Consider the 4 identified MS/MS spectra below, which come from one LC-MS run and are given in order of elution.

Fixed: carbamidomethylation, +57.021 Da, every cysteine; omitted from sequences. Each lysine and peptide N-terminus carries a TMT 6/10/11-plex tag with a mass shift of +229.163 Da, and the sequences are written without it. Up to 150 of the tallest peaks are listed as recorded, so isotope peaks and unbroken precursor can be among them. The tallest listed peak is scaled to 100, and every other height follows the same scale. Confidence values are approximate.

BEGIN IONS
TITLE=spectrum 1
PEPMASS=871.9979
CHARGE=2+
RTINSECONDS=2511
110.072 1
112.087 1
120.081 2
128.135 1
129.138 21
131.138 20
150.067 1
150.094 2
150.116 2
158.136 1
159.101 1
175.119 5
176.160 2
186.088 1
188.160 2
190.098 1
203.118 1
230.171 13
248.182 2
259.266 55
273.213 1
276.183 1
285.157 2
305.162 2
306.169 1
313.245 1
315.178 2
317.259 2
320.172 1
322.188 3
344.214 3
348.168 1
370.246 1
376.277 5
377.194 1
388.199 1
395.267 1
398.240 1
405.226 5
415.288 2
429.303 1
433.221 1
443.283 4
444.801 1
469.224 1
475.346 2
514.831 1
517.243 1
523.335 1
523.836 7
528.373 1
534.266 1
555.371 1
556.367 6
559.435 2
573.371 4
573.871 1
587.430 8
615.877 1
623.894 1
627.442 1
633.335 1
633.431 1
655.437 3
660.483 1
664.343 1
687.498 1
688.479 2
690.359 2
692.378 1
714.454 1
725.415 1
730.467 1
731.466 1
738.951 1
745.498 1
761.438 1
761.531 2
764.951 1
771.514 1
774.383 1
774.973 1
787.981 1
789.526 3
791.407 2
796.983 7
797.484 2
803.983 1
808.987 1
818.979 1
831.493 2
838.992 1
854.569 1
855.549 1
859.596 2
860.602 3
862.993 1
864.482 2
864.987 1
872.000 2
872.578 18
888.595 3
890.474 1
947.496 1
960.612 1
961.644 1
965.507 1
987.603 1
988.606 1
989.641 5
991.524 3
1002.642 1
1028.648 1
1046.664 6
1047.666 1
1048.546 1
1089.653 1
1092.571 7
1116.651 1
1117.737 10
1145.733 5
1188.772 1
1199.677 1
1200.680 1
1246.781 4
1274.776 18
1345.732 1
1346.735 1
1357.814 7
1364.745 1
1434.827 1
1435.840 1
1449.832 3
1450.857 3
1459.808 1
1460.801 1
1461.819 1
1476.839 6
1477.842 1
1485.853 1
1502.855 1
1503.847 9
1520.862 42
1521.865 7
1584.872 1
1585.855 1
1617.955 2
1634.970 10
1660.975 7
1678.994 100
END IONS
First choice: KTTVTGVEM(+15.99)FR
How sure: near certain, 99%
Mass error: +0.6 ppm
Intensity explained: 33%
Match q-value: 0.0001
Order not fixed by the main ion series: none
Explained peaks: 112.087 imm R-NH3 | 120.081 imm F | 128.135 tag reporter | 129.138 tag reporter | 131.138 tag reporter | 175.119 y1 | 230.171 tag ion | 305.162 y2-NH3 | 322.188 y2 | 405.226 y3-CH4SO | 469.224 y3 | 514.831 b6-H2O²⁺ | 523.836 b6²⁺ | 534.266 y4-CH4SO | 559.435 a1 | 573.371 b7²⁺ | 573.871 b7²⁺ isotope | 587.430 b1 | 633.335 y5-CH4SO | 660.483 a2 | 688.479 b2 | 690.359 y6-CH4SO | 761.531 a3 | 771.514 b3-H2O | 789.526 b3 | 791.407 y7-CH4SO | 860.602 a4 | 862.993 precursor-H2O²⁺ | 872.000 precursor²⁺ | 888.595 b4 | 890.474 y8-CH4SO | 961.644 a5 | 989.641 b5 | 991.524 y9-CH4SO | 1028.648 b6-H2O | 1046.664 b6 | 1047.666 b6 isotope | 1092.571 y10-CH4SO | 1117.737 a7 | 1145.733 b7 | 1246.781 a8 | 1274.776 b8 | 1357.814 b9-CH4SO

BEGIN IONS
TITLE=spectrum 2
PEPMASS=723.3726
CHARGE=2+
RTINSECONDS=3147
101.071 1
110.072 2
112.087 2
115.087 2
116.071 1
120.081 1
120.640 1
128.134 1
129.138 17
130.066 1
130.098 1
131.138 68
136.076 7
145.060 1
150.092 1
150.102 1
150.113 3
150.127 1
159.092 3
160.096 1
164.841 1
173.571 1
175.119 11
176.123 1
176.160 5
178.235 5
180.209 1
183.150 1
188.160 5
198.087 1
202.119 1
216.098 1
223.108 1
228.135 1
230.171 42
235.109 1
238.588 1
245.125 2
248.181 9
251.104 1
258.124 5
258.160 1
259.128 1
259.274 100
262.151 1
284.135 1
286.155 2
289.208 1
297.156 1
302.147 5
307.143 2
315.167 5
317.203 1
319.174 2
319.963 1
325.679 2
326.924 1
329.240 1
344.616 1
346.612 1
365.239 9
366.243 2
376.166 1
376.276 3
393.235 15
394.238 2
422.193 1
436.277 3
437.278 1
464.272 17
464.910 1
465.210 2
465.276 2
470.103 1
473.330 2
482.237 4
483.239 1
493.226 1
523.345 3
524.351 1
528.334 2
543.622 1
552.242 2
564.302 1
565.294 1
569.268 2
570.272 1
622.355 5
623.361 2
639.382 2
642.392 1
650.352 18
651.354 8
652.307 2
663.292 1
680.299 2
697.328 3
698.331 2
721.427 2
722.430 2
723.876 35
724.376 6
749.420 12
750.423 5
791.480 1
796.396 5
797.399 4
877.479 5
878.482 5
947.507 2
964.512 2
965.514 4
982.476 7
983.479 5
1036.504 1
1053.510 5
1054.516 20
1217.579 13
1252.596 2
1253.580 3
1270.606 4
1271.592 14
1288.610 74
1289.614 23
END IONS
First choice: YAWVQSYGSR
How sure: near certain, 99%
Mass error: +0.3 ppm
Intensity explained: 46%
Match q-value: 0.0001
Order not fixed by the main ion series: none
Explained peaks: 101.071 imm Q | 112.087 imm R-NH3 | 128.134 tag reporter | 129.138 tag reporter | 131.138 tag reporter | 136.076 imm Y | 159.092 imm W | 160.096 imm W isotope | 175.119 y1 | 176.123 y1 isotope | 230.171 tag ion | 245.125 y2-NH3 | 262.151 y2 | 297.156 internal-VQS-H2O | 302.147 y3-NH3 | 315.167 internal-VQS | 319.174 y3 | 365.239 a1 | 366.243 a1 isotope | 393.235 b1 | 394.238 b1 isotope | 436.277 a2 | 437.278 a2 isotope | 464.272 b2 | 465.210 y4-NH3 | 465.276 b2 isotope | 482.237 y4 | 483.239 y4 isotope | 552.242 y5-NH3 | 569.268 y5 | 570.272 y5 isotope | 622.355 a3 | 623.361 a3 isotope | 650.352 b3 | 651.354 b3 isotope | 680.299 y6-NH3 | 697.328 y6 | 698.331 y6 isotope | 721.427 a4 | 722.430 a4 isotope | 749.420 b4 | 750.423 b4 isotope | 796.396 y7 | 797.399 y7 isotope | 877.479 b5 | 878.482 b5 isotope | 964.512 b6 | 982.476 y8 | 983.479 y8 isotope | 1053.510 y9

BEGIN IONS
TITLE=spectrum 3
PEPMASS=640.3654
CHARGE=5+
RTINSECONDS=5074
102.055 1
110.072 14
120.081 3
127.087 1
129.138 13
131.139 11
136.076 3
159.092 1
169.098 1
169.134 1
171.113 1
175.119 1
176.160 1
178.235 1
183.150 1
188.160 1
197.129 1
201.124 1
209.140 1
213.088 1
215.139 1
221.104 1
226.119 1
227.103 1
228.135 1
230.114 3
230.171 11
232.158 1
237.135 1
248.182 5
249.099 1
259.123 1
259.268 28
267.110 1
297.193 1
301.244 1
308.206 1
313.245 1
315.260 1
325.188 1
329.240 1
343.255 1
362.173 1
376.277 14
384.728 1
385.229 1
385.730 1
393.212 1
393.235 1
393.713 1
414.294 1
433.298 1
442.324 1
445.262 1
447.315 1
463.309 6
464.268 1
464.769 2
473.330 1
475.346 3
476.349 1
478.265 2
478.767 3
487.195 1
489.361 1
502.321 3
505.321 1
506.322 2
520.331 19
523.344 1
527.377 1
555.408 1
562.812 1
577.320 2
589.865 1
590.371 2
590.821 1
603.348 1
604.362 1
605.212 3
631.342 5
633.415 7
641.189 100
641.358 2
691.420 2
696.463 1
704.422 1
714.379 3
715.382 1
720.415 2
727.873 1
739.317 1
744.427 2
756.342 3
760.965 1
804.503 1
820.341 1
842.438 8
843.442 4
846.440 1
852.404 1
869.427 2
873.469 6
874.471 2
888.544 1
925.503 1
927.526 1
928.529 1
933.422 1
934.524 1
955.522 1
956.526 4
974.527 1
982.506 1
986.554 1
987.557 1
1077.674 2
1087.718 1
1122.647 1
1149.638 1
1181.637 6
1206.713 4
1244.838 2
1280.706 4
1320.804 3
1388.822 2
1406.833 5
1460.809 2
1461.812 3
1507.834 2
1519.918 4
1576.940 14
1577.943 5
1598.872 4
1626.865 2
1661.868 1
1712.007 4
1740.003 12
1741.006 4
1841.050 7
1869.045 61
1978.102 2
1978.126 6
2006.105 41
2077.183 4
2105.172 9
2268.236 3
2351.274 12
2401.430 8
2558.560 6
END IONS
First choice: YIVDKEISLGYEHVYTPVLGSK
How sure: near certain, 99%
Mass error: -2.7 ppm
Intensity explained: 51%
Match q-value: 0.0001
Order not fixed by the main ion series: V3-D4, I7-S8, T16-V18
Explained peaks: 102.055 imm E | 110.072 imm H | 129.138 tag reporter | 131.139 tag reporter | 136.076 imm Y | 169.134 internal-PV-CO | 171.113 internal-LG | 197.129 internal-PV | 201.124 internal-IS | 209.140 internal-HV-CO | 230.171 tag ion | 232.158 y2²⁺ | 237.135 internal-HV | 249.099 internal-EH-H2O | 267.110 internal-EH | 308.206 y4-H2O²⁺ | 362.173 internal-YTP | 376.277 y1 | 393.235 b1 | 463.309 y2 | 487.195 internal-GYEH | 502.321 y3-H2O | 506.322 b2 | 520.331 y3 | 633.415 y4 | 720.415 b4 | 1077.674 b5 | 1206.713 b6 | 1388.822 b8-H2O | 1406.833 b8 | 1519.918 b9 | 1576.940 b10 | 1577.943 b10 isotope | 1661.868 y13-NH3 | 1712.007 a11 | 1740.003 b11 | 1741.006 b11 isotope | 1841.050 a12 | 1869.045 b12 | 1978.102 a13 | 2006.105 b13 | 2077.183 a14 | 2105.172 b14 | 2268.236 b15 | 2351.274 b16-H2O
Further peaks fit a co-eluting peptide: AFEHAGLPAGVLNVM(+15.99)LTDVK, 4+, precursor 639.86. Ions: 475.346 y2 | 577.320 b3 | 590.371 y3 | 691.420 y4 | 714.379 b4 | 804.503 y5 | 842.438 b6 | 955.522 b7

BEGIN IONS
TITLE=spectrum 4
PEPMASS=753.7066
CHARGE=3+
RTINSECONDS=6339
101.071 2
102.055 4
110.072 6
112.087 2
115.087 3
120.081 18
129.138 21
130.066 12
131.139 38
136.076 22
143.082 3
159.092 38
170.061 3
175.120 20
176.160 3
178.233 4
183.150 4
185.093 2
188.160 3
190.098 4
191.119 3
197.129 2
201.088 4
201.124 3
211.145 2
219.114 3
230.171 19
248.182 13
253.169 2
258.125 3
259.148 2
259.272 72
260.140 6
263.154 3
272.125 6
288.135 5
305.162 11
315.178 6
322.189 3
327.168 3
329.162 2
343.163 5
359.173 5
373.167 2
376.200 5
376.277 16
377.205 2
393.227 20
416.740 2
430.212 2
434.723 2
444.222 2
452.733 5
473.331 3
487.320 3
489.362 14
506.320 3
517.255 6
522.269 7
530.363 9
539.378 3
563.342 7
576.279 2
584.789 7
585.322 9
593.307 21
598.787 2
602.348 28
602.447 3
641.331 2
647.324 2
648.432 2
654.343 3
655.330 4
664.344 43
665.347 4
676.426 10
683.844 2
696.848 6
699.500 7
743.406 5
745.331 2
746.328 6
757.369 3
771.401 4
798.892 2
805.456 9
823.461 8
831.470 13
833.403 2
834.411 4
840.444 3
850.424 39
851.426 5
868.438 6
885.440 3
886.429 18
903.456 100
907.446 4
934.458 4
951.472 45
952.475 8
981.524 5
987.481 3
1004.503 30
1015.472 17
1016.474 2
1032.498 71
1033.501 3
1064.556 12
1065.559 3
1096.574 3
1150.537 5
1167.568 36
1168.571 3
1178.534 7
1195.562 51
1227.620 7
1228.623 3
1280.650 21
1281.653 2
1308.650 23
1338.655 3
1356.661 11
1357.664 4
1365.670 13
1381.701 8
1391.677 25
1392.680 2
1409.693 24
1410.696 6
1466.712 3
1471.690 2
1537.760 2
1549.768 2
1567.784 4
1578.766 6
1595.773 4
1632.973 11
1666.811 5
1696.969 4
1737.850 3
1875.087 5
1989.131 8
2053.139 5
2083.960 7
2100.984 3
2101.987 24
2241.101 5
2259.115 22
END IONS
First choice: TRDWDEYLTWAAEAFR
How sure: near certain, 99%
Mass error: +0.9 ppm
Intensity explained: 69%
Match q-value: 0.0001
Order not fixed by the main ion series: T1-R2
Explained peaks: 102.055 imm E | 112.087 imm R-NH3 | 115.087 internal-AA-CO | 120.081 imm F | 129.138 tag reporter | 131.139 tag reporter | 136.076 imm Y | 143.082 internal-AA | 159.092 imm W | 175.120 y1 | 191.119 internal-AF-CO | 201.088 internal-AE | 219.114 internal-AF | 230.171 tag ion | 258.125 internal-WA | 260.140 internal-TW-CO | 272.125 internal-AAE | 288.135 internal-TW | 305.162 y2-NH3 | 322.189 y2 | 329.162 internal-WAA | 343.163 internal-AAEA | 359.173 internal-TWA | 376.200 y3-NH3 | 377.205 y3-NH3 isotope | 393.227 y3 | 430.212 internal-TWAA | 487.320 b2 | 522.269 y4 | 576.279 y5-NH3 | 585.322 b3-NH3 | 593.307 y5 | 602.348 b3 | 647.324 y6-NH3 | 664.344 y6 | 665.347 y6 isotope | 771.401 b4-NH3 | 833.403 y7-NH3 | 850.424 y7 | 851.426 y7 isotope | 885.440 b5-H2O | 886.429 b5-NH3 | 903.456 b5 | 951.472 y8 | 952.475 y8 isotope | 1004.503 a6 | 1015.472 b6-NH3 | 1016.474 b6-NH3 isotope | 1032.498 b6 | 1033.501 b6 isotope | 1064.556 y9 | 1065.559 y9 isotope | 1167.568 a7 | 1168.571 a7 isotope | 1178.534 b7-NH3 | 1195.562 b7 | 1227.620 y10 | 1228.623 y10 isotope | 1280.650 a8 | 1281.653 a8 isotope | 1308.650 b8 | 1338.655 y11-H2O | 1356.661 y11 | 1357.664 y11 isotope | 1381.701 a9 | 1391.677 b9-H2O | 1392.680 b9-H2O isotope | 1409.693 b9 | 1410.696 b9 isotope | 1471.690 y12 | 1567.784 a10 | 1595.773 b10 | 1666.811 b11 | 1737.850 b12 | 2259.115 precursor

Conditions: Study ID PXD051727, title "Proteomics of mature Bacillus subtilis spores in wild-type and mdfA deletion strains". The sample was taken from Bacillus subtilis PY79. Experimental condition: strain: PY79; material: mature spores; extract: high pH reversed-phase peptide fraction; fraction: 6. Digest: trypsin. The instrument was Orbitrap Fusion.